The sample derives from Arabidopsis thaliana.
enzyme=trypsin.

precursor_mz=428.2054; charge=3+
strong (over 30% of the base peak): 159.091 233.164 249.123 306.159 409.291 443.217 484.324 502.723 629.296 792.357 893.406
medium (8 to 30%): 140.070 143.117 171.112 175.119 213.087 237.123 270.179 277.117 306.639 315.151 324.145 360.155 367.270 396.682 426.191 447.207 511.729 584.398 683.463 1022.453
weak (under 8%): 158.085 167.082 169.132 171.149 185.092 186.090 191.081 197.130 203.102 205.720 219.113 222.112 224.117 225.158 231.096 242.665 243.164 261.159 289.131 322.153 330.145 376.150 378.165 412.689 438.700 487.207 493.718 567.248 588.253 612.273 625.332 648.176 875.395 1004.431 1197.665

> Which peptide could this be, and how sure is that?
LFETYWHMR 99%

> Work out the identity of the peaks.
y1+ = 175.119, y2+ = 306.159, y3+ = 443.217, y3++ = 222.112, y4+ = 629.296, y4++ = 315.151, y5+ = 792.357, y5++ = 396.682, y6+ = 893.406, y6++ = 447.207, y7+ = 1022.453, y7++ = 511.729, b2+ = 261.159, y2-NH3+ = 289.131, y3-NH3+ = 426.191, y4-NH3+ = 612.273, y4-NH3++ = 306.639, y6-H2O+ = 875.395, y7-H2O+ = 1004.431, y7-H2O++ = 502.723, a2+ = 233.164, ET-CO internal = 203.102, ET-H2O internal = 213.087, ET internal = 231.096, FE-CO internal = 249.123, FE internal = 277.117, WH internal = 324.145, FET-H2O internal = 360.155, FET internal = 378.165, YWH internal = 487.207, TYWH internal = 588.253, Imm-W = 159.091

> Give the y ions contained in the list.
y1, y2, y3, y4, y5, y6 and y7.

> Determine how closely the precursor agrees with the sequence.
The calculated m/z comes out at 428.2061, for an error of -1.6 ppm.